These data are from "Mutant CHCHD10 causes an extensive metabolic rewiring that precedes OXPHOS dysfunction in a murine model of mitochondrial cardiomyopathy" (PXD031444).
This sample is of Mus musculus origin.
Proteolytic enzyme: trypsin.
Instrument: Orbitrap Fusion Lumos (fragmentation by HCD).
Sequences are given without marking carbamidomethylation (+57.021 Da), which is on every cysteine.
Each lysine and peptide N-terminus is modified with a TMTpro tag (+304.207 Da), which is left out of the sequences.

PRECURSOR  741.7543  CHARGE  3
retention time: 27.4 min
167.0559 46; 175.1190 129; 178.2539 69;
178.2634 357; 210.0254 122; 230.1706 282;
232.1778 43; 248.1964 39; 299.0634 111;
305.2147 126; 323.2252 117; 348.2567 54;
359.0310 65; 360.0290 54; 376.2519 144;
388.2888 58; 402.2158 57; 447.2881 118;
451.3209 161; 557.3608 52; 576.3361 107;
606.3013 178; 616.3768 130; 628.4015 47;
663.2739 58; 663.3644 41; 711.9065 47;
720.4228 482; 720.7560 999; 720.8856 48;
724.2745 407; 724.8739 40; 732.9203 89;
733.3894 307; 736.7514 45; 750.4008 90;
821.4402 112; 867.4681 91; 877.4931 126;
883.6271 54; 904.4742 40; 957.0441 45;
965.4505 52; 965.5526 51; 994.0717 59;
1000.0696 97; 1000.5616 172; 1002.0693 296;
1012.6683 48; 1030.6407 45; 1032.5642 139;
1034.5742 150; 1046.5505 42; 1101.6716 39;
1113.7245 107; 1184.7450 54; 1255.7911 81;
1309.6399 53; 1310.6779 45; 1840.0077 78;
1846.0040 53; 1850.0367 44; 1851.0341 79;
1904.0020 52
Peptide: AAESSAM[+15.9949]AATEKK
Confidence: near certain
Modifications: oxidation on M7
Molecular formula: C76[13C]21H166N18[15N]6O31S
Calculated monoisotopic mass: 2222.2398 Da
Error: +0.6 ppm
Matched intensity: 39%
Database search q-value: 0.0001
Protein: NADH dehydrogenase [ubiquinone] 1 alpha subcomplex subunit 7 (Ndufa7, Q9Z1P6)
Residues: 81-93
Species: Mus musculus
Annotation:
* 305.21 = intact tag
* 348.26 = a1
* 376.25 = b1
* 447.29 = b2
* 451.32 = y1
* 557.36 = y4++
* 576.34 = b3
* 628.40 = y6++
* 663.36 = b4
* 720.42 = precursor-CH4SO+++
* 720.76 = precursor-CH4SO+++ 13C
* 750.40 = b5
* 821.44 = b6
* 883.63 = y2
* 904.47 = b7-CH4SO
* 1012.67 = y3
* 1046.55 = b9-CH4SO
* 1113.72 = y4
* 1184.75 = y5
* 1255.79 = y6